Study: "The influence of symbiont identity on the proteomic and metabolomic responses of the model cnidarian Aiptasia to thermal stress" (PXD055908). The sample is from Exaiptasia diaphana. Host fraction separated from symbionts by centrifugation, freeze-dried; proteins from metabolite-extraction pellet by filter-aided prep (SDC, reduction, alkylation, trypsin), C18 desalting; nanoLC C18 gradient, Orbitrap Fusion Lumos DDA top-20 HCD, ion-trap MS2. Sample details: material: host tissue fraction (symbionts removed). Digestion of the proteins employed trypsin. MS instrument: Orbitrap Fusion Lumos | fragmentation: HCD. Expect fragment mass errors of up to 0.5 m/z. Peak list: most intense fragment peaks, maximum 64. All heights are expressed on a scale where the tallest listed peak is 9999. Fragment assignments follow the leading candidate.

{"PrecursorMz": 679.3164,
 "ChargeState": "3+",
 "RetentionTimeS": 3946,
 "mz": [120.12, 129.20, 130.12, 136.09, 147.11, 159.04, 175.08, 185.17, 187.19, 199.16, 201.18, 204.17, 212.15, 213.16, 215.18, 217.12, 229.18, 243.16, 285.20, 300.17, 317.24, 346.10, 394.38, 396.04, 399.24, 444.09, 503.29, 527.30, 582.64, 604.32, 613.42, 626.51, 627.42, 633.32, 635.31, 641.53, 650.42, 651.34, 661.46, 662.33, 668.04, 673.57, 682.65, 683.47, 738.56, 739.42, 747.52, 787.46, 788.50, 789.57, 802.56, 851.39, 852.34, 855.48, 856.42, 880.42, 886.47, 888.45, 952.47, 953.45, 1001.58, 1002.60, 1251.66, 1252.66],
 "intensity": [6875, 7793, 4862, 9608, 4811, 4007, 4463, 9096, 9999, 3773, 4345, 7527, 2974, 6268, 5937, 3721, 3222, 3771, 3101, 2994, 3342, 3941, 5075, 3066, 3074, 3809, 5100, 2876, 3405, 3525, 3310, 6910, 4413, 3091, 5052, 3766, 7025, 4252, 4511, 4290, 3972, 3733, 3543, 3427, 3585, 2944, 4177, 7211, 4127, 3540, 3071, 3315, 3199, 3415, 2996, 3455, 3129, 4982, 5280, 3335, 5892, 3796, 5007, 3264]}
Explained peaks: y1+ +K at 147.11, y2+ +G at 204.17, y3+ +I at 317.24, y4+ +W at 503.29, y5+ +F at 650.42, y6+ +H at 787.46, y7+ +V at 886.47, y8+ +D at 1001.58, y10+ +SY at 1251.66, y10++ at 626.51, y12++ +EL at 747.52, y14++ +SE at 855.48, b2+ +DP at 213.16, y3-NH3+ at 300.17, a2+ at 185.17, precursor-H2O+++ at 673.57, F immonium at 120.12, Y immonium at 136.09, W immonium at 159.04, y6+ 13C at 788.50, y8+ 13C at 1002.60, y10+ 13C at 1252.66
Peptide: DPNSEELSYDVHFWIGK (prob. 99%)
Elemental formula: C93H130N22O30
Calculated monoisotopic mass: 2034.9323 Da
Precursor mass error: -2.4 ppm
Explained intensity: 41%
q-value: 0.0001
Neutral mass: 2034.927 Da
Order not fixed by the main ion series: D1-P2, S4-E5, E6-L7, S8-Y9